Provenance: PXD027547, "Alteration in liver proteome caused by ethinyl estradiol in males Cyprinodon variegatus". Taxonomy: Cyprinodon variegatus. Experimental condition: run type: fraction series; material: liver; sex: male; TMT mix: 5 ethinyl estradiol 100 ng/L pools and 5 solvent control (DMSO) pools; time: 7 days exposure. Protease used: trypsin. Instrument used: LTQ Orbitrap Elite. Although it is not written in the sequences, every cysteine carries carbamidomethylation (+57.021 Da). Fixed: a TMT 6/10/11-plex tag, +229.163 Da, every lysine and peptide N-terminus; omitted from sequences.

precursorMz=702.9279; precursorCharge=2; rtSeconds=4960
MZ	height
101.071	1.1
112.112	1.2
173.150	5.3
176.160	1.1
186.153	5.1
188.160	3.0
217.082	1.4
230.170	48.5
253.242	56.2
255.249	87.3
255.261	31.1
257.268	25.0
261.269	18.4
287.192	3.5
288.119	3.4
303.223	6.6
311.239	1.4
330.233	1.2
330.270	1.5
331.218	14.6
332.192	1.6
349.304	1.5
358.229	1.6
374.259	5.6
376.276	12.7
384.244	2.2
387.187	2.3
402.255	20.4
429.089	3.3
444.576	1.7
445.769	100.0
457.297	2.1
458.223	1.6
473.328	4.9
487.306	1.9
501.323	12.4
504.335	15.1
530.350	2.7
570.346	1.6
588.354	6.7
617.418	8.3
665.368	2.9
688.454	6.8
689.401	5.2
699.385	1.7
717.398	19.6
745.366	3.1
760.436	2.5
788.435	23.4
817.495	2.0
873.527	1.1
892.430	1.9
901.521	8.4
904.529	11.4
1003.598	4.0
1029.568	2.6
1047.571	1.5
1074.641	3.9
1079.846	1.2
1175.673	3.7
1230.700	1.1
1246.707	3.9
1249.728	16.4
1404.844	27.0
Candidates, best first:
1. TAVSEAIQK (99%)
Mods: only the fixed ones | Monoisotopic mass: 1403.8390 Da | Explained intensity: 42% | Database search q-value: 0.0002
Labelled peaks: 376.276 y1, 504.335 y2, 617.418 y3, 688.454 y4, 817.495 y5, 904.529 y6, 1003.598 y7, 1074.641 y8, 331.218 b1, 402.255 b2, 501.323 b3, 588.354 b4, 717.398 b5, 788.435 b6, 901.521 b7, 1029.568 b8, 487.306 y2-NH3, 384.244 b2-H2O, 570.346 b4-H2O, 699.385 b5-H2O, 303.223 a1, 374.259 a2, 473.328 a3, 689.401 a5, 760.436 a6, 873.527 a7, 1404.844 precursor, 288.119 SEA internal, 387.187 AVSE internal, 101.071 immonium Q, 230.170 intact tag